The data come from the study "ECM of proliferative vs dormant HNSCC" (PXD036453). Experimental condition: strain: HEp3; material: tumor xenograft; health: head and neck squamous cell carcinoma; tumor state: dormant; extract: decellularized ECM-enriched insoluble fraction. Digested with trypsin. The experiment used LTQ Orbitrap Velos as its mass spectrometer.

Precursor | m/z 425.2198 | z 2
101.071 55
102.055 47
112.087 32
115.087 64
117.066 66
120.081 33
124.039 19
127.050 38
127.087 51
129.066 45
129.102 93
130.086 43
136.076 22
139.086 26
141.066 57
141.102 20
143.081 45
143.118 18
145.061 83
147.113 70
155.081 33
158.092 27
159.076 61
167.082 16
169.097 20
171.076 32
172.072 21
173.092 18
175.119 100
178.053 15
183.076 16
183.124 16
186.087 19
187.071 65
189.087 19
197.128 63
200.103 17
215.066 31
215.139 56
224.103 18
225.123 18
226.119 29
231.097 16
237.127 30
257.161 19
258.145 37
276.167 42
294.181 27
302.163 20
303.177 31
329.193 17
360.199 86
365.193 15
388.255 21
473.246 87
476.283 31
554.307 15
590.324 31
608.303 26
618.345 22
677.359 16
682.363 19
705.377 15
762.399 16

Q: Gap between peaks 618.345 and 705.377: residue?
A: The gap comes to 87.032. The residue that fits is serine (S), residue mass 87.032.

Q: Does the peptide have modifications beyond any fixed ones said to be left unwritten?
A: No, none to report.

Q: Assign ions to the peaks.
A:
  101.071 Imm-Q
  102.055 Imm-E
  117.066 a2
  127.050 b2-H2O
  129.102 y1-H2O
  130.086 y1-NH3
  145.061 b2
  147.113 y1
  257.161 y2-H2O
  258.145 y2-NH3
  388.255 y3
  618.345 y5
  705.377 y6
  762.399 y7

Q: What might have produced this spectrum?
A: SGSTEIQK
Estimated probability: 0.99

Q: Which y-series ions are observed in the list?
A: y1, y3, y5, y6 and y7.